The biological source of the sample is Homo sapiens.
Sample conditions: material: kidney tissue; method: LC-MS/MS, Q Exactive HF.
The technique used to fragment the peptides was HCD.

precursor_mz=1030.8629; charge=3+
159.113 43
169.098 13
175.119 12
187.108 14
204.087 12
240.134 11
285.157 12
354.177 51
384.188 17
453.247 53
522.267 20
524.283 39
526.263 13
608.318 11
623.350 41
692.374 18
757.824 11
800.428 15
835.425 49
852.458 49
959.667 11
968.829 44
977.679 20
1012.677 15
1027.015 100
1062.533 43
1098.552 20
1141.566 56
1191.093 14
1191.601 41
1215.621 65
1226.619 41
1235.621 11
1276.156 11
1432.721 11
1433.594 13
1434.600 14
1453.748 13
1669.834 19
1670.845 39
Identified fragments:
m/z 1215.621: y11
m/z 608.318: y11++
m/z 1669.834: y17
m/z 835.425: y17++
m/z 1027.015: y22++
m/z 1062.533: y23++
m/z 1141.566: y25++
m/z 1191.093: y26++
m/z 1226.619: y27++
m/z 1276.156: y28++
m/z 968.829: y33+++
m/z 187.108: b2
m/z 169.098: b2-H2O
m/z 522.267: b7-H2O
m/z 692.374: b9-H2O
m/z 159.113: a2
m/z 240.134: internal-AAP
m/z 285.157: internal-GGAV
m/z 354.177: internal-PAGGA
m/z 384.188: internal-PGSAA
m/z 453.247: internal-PAGGAV
m/z 1670.845: y17 M+1
Proposed sequence: SVPAGGAVAVSAAPGSAAPAAGSAPAAAEEKKDEK - 0.90
PTMs: none
Calculated mass: 3089.5629 Da
Intensity explained: 67%
Cleavages seen: 9 of 34
Source protein: Large ribosomal subunit protein P2 (RPLP2, P05387)
Residues: 64-98